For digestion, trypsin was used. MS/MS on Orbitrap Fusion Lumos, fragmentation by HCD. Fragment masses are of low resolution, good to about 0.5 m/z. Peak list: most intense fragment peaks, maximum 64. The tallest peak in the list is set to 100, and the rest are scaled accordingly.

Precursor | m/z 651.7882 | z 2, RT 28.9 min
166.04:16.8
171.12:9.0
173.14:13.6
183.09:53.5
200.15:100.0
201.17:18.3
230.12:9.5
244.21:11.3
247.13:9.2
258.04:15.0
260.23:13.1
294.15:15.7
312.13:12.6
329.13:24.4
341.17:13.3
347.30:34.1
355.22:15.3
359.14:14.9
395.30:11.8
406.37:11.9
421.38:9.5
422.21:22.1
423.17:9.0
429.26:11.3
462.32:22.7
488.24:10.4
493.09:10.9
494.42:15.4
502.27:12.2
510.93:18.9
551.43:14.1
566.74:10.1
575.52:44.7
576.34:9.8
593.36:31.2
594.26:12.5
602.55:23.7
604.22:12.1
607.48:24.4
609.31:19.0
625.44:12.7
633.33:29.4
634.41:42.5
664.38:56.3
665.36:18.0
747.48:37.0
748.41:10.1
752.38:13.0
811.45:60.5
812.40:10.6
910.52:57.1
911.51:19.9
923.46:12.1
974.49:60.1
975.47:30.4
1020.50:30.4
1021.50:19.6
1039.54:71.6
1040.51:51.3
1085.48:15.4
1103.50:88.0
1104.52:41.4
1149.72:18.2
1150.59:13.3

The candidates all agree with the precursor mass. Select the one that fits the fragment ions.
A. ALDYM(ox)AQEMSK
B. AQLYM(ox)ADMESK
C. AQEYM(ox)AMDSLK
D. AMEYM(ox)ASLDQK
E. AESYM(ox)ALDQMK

(C)
Matched b and y ion counts: 4 for A, 4 for B, 11 for C, 0 for D and 4 for E.

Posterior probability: 98%
Peak identities: 183.09 b2-NH3 | 200.15 b2 | 260.23 y2 | 312.13 b3-NH3 | 329.13 b3 | 347.30 y3 | 406.37 y7++ | 462.32 y4 | 593.36 y5 | 594.26 y5 isotope | 664.38 y6 | 665.36 y6 isotope | 811.45 y7 | 812.40 y7 isotope | 974.49 y8 | 975.47 y8 isotope | 1085.48 y9-H2O | 1103.50 y9 | 1104.52 y9 isotope